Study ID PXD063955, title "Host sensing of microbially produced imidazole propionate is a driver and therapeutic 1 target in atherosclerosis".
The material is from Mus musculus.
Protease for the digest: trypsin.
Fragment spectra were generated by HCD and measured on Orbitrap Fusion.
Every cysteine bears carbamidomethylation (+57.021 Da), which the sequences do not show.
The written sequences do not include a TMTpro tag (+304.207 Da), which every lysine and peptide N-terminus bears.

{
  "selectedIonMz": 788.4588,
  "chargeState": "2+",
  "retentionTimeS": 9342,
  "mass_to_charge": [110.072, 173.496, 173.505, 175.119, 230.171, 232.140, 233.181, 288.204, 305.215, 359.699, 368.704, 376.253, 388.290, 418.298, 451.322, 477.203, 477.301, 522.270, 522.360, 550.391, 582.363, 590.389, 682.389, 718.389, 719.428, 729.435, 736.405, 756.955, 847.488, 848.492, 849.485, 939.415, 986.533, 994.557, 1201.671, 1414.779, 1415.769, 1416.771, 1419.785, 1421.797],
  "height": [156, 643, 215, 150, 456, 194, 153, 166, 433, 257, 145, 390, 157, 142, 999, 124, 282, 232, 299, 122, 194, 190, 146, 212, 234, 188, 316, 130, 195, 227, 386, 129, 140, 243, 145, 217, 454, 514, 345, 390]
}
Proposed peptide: ATIEQFMK - confident
Elemental formula: C59[13C]14H120N12[15N]4O19S | Matched intensity: 33% | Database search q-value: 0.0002 | Taxon: Mus musculus | Residues whose order the peaks leave open: none
Labelled peaks: 305.215: intact tag, 376.253: b1, 451.322: y1, 477.301: b2, 582.363: y2, 590.389: b3, 719.428: b4, 729.435: y3, 847.488: b5, 986.533: y5, 994.557: b6